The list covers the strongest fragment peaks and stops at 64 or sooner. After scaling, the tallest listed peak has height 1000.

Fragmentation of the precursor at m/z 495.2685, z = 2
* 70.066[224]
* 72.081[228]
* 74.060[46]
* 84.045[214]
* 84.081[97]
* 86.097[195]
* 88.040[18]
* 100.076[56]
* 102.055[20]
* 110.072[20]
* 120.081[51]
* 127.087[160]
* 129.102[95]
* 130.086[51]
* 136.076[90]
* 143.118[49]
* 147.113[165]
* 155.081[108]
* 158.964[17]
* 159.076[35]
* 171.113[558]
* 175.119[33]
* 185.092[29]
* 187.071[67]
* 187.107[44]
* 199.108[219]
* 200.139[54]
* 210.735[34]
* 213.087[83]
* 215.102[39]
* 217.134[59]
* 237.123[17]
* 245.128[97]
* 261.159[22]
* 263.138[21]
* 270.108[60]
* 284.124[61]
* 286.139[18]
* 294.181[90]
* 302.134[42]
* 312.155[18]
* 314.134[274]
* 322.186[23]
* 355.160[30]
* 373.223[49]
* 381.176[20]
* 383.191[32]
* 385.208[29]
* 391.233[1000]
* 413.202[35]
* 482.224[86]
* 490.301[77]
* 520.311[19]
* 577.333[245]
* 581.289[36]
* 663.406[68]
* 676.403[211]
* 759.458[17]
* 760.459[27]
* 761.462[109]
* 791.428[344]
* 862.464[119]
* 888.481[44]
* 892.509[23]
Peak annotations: y1 +K = 147.113, y2 +F = 294.181, y3 +P = 391.233, y4 +V = 490.301, y5 +S = 577.333, y6 +V = 676.403, y7 +D = 791.428, y8 +A = 862.464, b2 +[Delta:H(2)C(2)]-TA = 199.108, b3 +D = 314.134, b4 +V = 413.202, y1-H2O = 129.102, y1-NH3 = 130.086, y3-H2O = 373.223, b5-H2O = 482.224, b6-H2O = 581.289, a1 = 100.076, a2 = 171.113, a3 = 286.139, a4 = 385.208, internal AD-CO = 159.076, internal AD = 187.071, internal VS = 187.107, internal DV = 215.102, internal PF-CO = 217.134, internal PF = 245.128, internal DVS-H2O = 284.124, internal DVS = 302.134, P immonium = 70.066, V immonium = 72.081, T immonium = 74.060, K-NH3 immonium = 84.081, D immonium = 88.040, F immonium = 120.081
Possible peptides:
  [Delta:H(2)C(2)]-TADVSVPFK (0.75)
Precursor neutral mass: 988.522 Da

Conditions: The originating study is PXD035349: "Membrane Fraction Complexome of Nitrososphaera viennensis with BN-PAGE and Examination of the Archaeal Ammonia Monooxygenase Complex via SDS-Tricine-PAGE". The biological source of the sample is Nitrososphaera viennensis EN76. The study characterises the membrane protein complexes of the ammonia-oxidizing archaeon Nitrososphaera viennensis to determine the subunit composition of the ammonia monooxygenase (AMO) complex. Membrane proteins from bioreactor-grown cells were separated by blue native PAGE, and gel bands were analysed by proteomics. The main AMO band was further resolved by SDS-Tricine-PAGE, and an AmoC band was digested with trypsin, chymotrypsin or GluC to distinguish AmoC homologs. Sample conditions: strain: EN76; material: membrane fraction; medium: freshwater medium with ammonium chloride and pyruvate; setting: continuous bioreactor culture; extract: n-dodecyl-beta-D-maltoside solubilised membrane proteins, gel bands. Digestion was done with trypsin. Data were collected on Q Exactive HF. Processing: isotope clusters collapsed and converted to charge 1; other peaks left as measured.